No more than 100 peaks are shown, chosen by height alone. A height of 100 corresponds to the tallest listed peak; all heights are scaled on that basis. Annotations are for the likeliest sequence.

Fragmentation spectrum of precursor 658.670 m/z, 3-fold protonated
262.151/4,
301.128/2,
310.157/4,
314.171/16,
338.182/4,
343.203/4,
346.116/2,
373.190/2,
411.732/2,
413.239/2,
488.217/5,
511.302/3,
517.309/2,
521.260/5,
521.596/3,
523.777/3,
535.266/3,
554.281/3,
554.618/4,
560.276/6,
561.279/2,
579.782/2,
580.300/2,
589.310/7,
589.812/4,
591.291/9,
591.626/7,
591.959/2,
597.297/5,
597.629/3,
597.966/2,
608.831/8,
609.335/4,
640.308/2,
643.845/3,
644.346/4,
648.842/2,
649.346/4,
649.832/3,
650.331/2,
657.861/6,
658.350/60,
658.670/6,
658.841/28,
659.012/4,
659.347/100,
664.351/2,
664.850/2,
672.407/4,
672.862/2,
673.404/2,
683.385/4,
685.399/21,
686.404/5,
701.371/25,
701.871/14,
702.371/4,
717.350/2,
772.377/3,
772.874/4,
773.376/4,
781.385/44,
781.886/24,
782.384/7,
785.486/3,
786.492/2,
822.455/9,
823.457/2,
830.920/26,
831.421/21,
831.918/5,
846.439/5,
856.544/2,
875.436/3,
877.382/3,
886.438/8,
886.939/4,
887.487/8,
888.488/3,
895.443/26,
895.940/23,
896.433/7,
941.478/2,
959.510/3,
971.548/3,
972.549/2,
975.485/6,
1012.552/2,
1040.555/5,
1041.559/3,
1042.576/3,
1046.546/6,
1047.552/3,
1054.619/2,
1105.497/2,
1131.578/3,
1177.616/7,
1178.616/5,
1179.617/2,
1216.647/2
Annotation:
b3 314.171
int ISH 338.182
y7^2+ 343.203
int C[Carbamidomethyl]GQ 346.116
y8^2+ 411.732
b4 413.239
y5 517.309
y10^2+ 523.777
y16^3+ 554.281
y16^3+ M+1 554.618
y17^3+ 597.297
y17^3+ M+1 597.629
y17^3+ M+2 597.966
y12^2+ 608.831
y12^2+ M+1 609.335
precursor^3+ 658.670
y13-NH3^2+ 664.351
y13-NH3^2+ M+1 664.850
y13^2+ 672.862
y7 685.399
y7 M+1 686.404
y14^2+ 701.371
y14^2+ M+1 701.871
y14^2+ M+2 702.371
y15-H2O^2+ 772.377
b15^2+ 772.874
b15^2+ M+1 773.376
y15^2+ 781.385
y15^2+ M+1 781.886
y15^2+ M+2 782.384
y8 822.455
y8 M+1 823.457
y16^2+ 830.920
y16^2+ M+1 831.421
y16^2+ M+2 831.918
y17-H2O^2+ 886.438
y17-H2O^2+ M+1 886.939
y17^2+ 895.443
y17^2+ M+1 895.940
y9 959.510
y10 1046.546
y10 M+1 1047.552
y12 1216.647
Interpretation: AIEVC[Carbamidomethyl]GQGISHHPASVVGR
Assignment confidence: near certain, 99%
Next best: none
Chemical formula: C83H136N28O26S; Intensity explained: 49%; Cleavages seen: 12 of 18; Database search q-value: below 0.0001; Observed mass: 1972.988 Da; Order taken from the database: A1-I2, G8-I9, P13-A14, V16-R19

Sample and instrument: Organism(s): Myxococcus xanthus. Proteolysis was carried out with trypsin. Peptides were fragmented with HCD and the spectra were recorded on Orbitrap Exploris 480.